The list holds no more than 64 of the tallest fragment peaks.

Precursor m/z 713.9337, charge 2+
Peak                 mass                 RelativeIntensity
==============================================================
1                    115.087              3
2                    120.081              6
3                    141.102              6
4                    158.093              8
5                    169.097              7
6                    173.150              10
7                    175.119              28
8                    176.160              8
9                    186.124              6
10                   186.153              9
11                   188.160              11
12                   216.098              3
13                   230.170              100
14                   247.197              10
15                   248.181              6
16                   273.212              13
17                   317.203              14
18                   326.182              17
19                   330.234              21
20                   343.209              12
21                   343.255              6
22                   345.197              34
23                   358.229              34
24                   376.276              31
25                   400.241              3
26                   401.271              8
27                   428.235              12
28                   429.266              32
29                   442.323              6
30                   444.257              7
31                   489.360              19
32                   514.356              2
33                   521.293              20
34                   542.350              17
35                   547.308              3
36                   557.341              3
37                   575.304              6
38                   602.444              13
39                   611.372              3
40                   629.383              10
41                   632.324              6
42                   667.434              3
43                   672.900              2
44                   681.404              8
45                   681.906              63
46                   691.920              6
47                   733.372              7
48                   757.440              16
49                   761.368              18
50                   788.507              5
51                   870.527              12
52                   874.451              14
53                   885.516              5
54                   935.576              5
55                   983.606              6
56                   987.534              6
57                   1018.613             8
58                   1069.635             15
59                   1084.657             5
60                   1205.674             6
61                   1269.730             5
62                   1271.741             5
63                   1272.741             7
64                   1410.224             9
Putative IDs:
1) [TMT6plex]-QALSQLLTPAR	confident
Mods: a TMT 6/10/11-plex tag on the N-terminus
Chemical formula: C60[13C]4H112N17[15N]O18
Mass error: +1.5 ppm
Matched intensity: 45%
Backbone bonds with an ion: 9 of 10
Order taken from the database: P9-A10
Peak labels: 158.093 (y1-NH3) | 175.119 (y1) | 230.170 (cleaved tag) | 326.182 (y3-NH3) | 330.234 (a1) | 343.209 (y3) | 358.229 (b1) | 401.271 (a2) | 429.266 (b2) | 444.257 (y4) | 514.356 (a3) | 542.350 (b3) | 557.341 (y5) | 611.372 (b4-H2O) | 629.383 (b4) | 757.440 (b5) | 870.527 (b6) | 885.516 (y8) | 983.606 (b7) | 1069.635 (y10) | 1084.657 (b8)

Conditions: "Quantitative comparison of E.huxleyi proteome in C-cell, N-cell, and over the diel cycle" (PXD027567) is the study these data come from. The sample derives from Emiliania huxleyi. Protein cleavage by trypsin. The measurements used Q Exactive HF as the mass spectrometer and HCD for fragmentation.